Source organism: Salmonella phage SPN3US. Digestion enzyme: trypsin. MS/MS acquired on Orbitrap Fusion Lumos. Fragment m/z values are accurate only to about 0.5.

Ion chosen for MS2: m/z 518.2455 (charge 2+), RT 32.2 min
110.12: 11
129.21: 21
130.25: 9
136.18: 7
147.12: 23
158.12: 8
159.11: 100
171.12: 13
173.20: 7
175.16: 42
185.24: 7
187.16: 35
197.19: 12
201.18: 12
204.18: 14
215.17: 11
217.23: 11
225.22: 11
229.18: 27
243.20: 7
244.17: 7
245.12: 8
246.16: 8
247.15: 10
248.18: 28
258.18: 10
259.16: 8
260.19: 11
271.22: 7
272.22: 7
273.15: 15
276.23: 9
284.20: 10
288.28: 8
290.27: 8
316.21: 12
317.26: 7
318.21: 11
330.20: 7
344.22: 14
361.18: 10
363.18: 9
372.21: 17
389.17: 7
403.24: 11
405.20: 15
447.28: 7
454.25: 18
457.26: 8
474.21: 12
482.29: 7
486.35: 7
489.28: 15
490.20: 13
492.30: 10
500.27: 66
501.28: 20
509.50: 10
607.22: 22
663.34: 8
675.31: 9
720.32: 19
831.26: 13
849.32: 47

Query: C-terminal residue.
Lysine, K.

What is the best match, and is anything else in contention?
SVEIDEDTK (confidence 99%)

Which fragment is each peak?
a2 at 159.11, y7 at 849.32, b2 at 187.16, y2 at 248.18, y1 at 147.12, y5 at 607.22, y1-H2O at 129.21, y6 at 720.32, b3 at 316.21, y4-H2O at 474.21, y4 at 492.30, p-H2O^2 at 509.50, y3 at 363.18

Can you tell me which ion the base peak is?
For m/z 159.11, the assignment is a2: the first 2 residues (SV), charge 1+, minus CO.

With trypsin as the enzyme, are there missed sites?
No site was missed.

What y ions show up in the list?
y1, y2, y3, y4, y5, y6 and y7.